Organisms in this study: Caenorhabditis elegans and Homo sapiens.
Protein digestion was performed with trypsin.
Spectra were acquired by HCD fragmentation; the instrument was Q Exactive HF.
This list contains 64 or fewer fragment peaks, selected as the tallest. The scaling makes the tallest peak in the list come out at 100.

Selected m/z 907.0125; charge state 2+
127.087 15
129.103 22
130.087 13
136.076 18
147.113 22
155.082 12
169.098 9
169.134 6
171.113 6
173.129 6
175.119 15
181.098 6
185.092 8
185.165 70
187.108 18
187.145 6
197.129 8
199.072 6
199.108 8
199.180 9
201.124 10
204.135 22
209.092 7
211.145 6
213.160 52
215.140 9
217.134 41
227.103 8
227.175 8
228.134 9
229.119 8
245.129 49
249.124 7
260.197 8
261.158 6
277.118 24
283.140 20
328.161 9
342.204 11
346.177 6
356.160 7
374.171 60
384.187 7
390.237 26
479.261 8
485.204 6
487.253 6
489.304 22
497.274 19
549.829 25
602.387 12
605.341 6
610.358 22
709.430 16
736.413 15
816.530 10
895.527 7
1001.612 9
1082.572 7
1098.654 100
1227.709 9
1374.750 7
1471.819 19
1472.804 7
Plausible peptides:
1. LVEPFEPGQTLIVK(cm)GK | 0.75
Observed mass: 1812.010 Da
Assignments:
127.087 15 PG-CO internal
129.103 22 y1-H2O
130.087 13 y1-NH3
136.076 18 ?
147.113 22 y1
155.082 12 PG internal
169.098 9 ?
169.134 6 ?
171.113 6 ?
173.129 6 ?
175.119 15 ?
181.098 6 ?
185.092 8 ?
185.165 70 a2
187.108 18 y2-NH3
187.145 6 TL-CO internal
197.129 8 TL-H2O internal
199.072 6 ?
199.108 8 EP-CO internal
199.180 9 LI-CO internal
201.124 10 VE-CO internal
204.135 22 y2
209.092 7 EP-H2O internal
211.145 6 ?
213.160 52 b2
215.140 9 TL internal
217.134 41 PF-CO internal
227.103 8 EP internal
227.175 8 LI internal
228.134 9 ?
229.119 8 VE internal
245.129 49 PF internal
249.124 7 FE-CO internal
260.197 8 ?
261.158 6 ?
277.118 24 FE internal
283.140 20 PGQ internal
328.161 9 ?
342.204 11 b3
346.177 6 ?
356.160 7 EPF-H2O internal
374.171 60 EPF internal
384.187 7 PGQT internal
390.237 26 y3
479.261 8 ?
485.204 6 ?
487.253 6 ?
489.304 22 y4
497.274 19 PGQTL internal
549.829 25 y10++
602.387 12 y5
605.341 6 y11-H2O++
610.358 22 PGQTLI internal
709.430 16 ?
736.413 15 y13++
816.530 10 y7
895.527 7 ?
1001.612 9 y9
1082.572 7 ?
1098.654 100 y10
1227.709 9 y11
1374.750 7 y12
1471.819 19 y13
1472.804 7 ?